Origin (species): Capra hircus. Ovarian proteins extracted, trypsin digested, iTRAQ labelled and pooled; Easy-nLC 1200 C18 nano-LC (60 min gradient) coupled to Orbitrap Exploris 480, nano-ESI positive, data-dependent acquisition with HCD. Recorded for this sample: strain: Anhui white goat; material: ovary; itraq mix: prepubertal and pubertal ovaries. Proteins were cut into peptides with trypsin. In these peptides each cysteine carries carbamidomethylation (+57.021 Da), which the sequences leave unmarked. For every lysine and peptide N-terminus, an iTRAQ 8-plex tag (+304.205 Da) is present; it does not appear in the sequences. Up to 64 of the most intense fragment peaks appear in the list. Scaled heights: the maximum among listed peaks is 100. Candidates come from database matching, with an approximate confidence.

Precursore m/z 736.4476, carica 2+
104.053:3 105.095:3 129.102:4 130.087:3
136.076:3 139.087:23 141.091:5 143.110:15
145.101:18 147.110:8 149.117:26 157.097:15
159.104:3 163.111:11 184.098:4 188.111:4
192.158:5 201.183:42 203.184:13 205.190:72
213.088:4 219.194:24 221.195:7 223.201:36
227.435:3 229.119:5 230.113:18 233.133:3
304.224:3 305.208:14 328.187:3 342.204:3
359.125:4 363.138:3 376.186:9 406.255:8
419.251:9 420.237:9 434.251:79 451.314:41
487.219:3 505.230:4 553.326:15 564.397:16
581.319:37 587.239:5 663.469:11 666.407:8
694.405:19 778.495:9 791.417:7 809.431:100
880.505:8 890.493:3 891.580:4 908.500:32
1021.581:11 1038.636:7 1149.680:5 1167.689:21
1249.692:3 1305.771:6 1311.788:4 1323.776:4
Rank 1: EFLDVIK, probability 99%
Monoisotopic mass: 1470.8907 Da
Precursor mass error: -6.9 ppm
Intensity explained: 48%
Bonds covered: 6 of 6
Neutral mass: 1470.881 Da
Matched peaks:
104.053:3 [unknown] 105.095:3 [unknown] 129.102:4 [unknown] 130.087:3 [unknown]
136.076:3 [unknown] 139.087:23 [unknown] 141.091:5 [unknown] 143.110:15 [unknown]
145.101:18 [unknown] 147.110:8 [unknown] 149.117:26 [unknown] 157.097:15 [unknown]
159.104:3 [unknown] 163.111:11 [unknown] 184.098:4 [unknown] 188.111:4 [unknown]
192.158:5 [unknown] 201.183:42 [unknown] 203.184:13 [unknown] 205.190:72 [unknown]
213.088:4 [unknown] 219.194:24 [unknown] 221.195:7 [unknown] 223.201:36 [unknown]
227.435:3 [unknown] 229.119:5 [int(LD)] 230.113:18 [unknown] 233.133:3 [unknown]
304.224:3 [unknown] 305.208:14 [unknown] 328.187:3 [int(LDV)] 342.204:3 [unknown]
359.125:4 [unknown] 363.138:3 [unknown] 376.186:9 [int(FLD)] 406.255:8 [a1]
419.251:9 [unknown] 420.237:9 [unknown] 434.251:79 [b1] 451.314:41 [y1]
487.219:3 [unknown] 505.230:4 [unknown] 553.326:15 [a2] 564.397:16 [y2]
581.319:37 [b2] 587.239:5 [unknown] 663.469:11 [y3] 666.407:8 [a3]
694.405:19 [b3] 778.495:9 [y4] 791.417:7 [b4-H2O] 809.431:100 [b4]
880.505:8 [a5] 890.493:3 [b5-H2O] 891.580:4 [y5] 908.500:32 [b5]
1021.581:11 [b6] 1038.636:7 [y6] 1149.680:5 [unknown] 1167.689:21 [unknown]
1249.692:3 [unknown] 1305.771:6 [unknown] 1311.788:4 [unknown] 1323.776:4 [unknown]